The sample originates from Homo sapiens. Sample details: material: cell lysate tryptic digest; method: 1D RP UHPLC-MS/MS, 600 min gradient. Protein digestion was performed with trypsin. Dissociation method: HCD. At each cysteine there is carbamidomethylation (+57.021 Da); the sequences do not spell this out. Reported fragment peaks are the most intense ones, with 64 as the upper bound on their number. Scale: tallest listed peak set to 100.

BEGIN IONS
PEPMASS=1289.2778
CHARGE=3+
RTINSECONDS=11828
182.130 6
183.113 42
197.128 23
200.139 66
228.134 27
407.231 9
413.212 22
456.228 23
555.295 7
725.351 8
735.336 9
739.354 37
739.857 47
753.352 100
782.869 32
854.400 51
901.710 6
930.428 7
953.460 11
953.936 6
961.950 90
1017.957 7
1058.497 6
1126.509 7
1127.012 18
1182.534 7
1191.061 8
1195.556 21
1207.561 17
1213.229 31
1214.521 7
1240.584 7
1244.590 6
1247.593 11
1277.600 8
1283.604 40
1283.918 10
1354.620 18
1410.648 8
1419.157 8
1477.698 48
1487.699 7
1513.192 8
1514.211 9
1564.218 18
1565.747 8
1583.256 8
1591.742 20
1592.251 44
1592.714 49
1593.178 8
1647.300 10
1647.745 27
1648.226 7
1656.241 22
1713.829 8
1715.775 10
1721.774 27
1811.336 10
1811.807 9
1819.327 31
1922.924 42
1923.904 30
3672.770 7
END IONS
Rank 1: QVPVMQGTGMQGASIQGGSQ[Deamidated]PGGFSPGQNQVTPQDHEK [likely, 70%]; else QVPVMQGTGMQGASIQ[Deamidated]GGSQPGGFSPGQNQVTPQDHEK [unlikely, 10%]; else QVPVMQGTGMQ[Deamidated]GASIQGGSQPGGFSPGQNQVTPQDHEK [unlikely, 5%]
Source protein: Cleavage stimulation factor subunit 2 (CSTF2, P33240)
Residues: 500-537
Peak annotations (top candidate): 413.212 y3, 753.352 y6, 854.400 y7, 953.460 y8, 1195.556 y10, 1477.698 y13, 739.354 y13^2, 782.869 y14^2, 1922.924 y18, 961.950 y18^2, 1127.012 y22^2, 1247.593 y24^2, 1419.157 y28^2, 1513.192 y30^2, 1656.241 y33^2, 1721.774 y34^2, 228.134 b2, 555.295 b5, 735.336 y6-H2O, 1017.957 y19-NH3^2, 1182.534 y23-NH3^2, 1410.648 y28-NH3^2, 1647.745 y33-NH3^2, 1811.336 y36-NH3^2, 407.231 b4-NH3, 1354.620 b14-H2O, 200.139 a2, 1283.604 prec-NH3^3, 197.128 int. VP, 456.228 int. PVMQ, 739.857 y13^2 isotope